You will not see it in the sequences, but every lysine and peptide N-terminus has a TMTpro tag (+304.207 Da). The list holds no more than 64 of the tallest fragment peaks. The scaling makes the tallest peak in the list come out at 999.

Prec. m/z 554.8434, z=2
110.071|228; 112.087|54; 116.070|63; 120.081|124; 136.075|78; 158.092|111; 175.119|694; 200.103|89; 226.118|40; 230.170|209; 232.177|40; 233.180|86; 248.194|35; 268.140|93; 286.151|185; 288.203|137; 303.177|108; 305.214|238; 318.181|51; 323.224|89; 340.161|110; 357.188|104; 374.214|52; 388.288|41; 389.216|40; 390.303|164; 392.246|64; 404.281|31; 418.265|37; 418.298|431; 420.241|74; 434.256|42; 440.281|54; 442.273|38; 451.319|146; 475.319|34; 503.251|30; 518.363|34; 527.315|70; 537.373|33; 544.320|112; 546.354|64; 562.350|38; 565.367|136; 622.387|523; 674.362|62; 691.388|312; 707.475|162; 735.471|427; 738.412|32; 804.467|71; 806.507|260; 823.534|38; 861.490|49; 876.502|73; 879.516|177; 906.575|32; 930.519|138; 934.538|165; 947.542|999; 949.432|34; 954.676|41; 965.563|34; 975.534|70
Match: LFGLAQR, near certain, 99%
Mods: only the fixed ones; Elemental formula: C45[13C]7H86N12[15N]2O12; Explained intensity: 53%; Cleavages seen: 6 of 6; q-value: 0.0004; Source protein: Nuclear factor NF-kappa-B p100 subunit (Nfkb2, Q9WTK5); Taxon: Mus musculus; Order not fixed by the main ion series: none
Assignments:
  112.087 immonium R-NH3
  120.081 immonium F
  158.092 y1-NH3
  175.119 y1
  200.103 int. AQ
  286.151 y2-NH3
  303.177 y2
  305.214 whole tag
  318.181 int. FGL
  357.188 y3-NH3
  374.214 y3
  389.216 int. FGLA
  390.303 a1
  418.298 b1
  537.373 a2
  544.320 y5
  565.367 b2
  622.387 b3
  674.362 y6-NH3
  691.388 y6
  707.475 a4
  735.471 b4
  806.507 b5

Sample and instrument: Sample: Mus musculus. Sample conditions: strain: C57BL/6J; genotype: wild type; mixed in run: ages 6, 15, 24 and 30 months. Peptides were generated by digestion with trypsin. Acquisition was done on Orbitrap Fusion Lumos.